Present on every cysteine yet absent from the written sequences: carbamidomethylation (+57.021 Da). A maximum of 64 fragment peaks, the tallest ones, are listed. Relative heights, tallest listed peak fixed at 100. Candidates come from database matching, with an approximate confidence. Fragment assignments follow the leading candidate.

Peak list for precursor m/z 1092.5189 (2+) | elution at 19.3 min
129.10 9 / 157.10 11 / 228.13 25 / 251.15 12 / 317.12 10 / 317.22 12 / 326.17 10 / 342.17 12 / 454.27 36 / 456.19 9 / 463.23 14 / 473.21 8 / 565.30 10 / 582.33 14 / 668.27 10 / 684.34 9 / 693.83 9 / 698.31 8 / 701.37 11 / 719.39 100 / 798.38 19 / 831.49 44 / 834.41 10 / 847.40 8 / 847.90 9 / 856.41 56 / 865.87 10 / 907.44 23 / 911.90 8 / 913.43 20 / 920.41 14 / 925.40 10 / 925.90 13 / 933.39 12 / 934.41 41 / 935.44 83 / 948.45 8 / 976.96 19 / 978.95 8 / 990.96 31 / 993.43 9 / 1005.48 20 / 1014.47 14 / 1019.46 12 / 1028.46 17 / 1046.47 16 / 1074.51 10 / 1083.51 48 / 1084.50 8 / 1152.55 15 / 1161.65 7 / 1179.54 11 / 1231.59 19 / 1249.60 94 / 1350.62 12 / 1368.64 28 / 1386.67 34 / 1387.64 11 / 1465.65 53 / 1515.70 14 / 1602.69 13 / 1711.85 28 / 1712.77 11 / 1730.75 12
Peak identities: y3 at 317.22; y4 at 454.27; y5 at 582.33; y6 at 719.39; y7 at 834.41; y9 at 948.45; y10 at 1005.48; y11 at 1152.55; y12 at 1249.60; y13 at 1386.67; y13++ at 693.83; y14 at 1515.70; y16 at 1711.85; y16++ at 856.41; y17++ at 913.43; y18++ at 978.95; y19++ at 1014.47; b2 at 157.10; b3 at 228.13; b5 at 473.21; b8 at 798.38; b9 at 935.44; b11 at 1179.54; b14 at 1350.62; b15 at 1465.65; b16 at 1602.69; b17 at 1730.75; b17++ at 865.87; b18++ at 934.41; b19++ at 990.96; b20++ at 1019.46; y5-NH3 at 565.30; y16-H2O++ at 847.40; y16-NH3++ at 847.90; b5-NH3 at 456.19; b17-H2O at 1712.77; b18-H2O++ at 925.40; b18-NH3++ at 925.90; a2 at 129.10; a9 at 907.44; precursor-H2O++ at 1083.51; int. HI at 251.15; int. AMN at 317.12; int. PVE at 326.17; int. PVEH at 463.23
Sequence: GVAMNPVEHPFGGGN(+0.98)HQHIGK
Conf.: 0.99
Bond coverage: 17 of 20; Order not shown by the fragments: G1-V2, P6-V7

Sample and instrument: The sample originates from Homo sapiens. The sample: run type: fraction series; strain: HEK293; material: cells; dose: 1 mg peptide; fraction: 04. Protein digestion was performed with trypsin. The spectra were recorded with HCD fragmentation.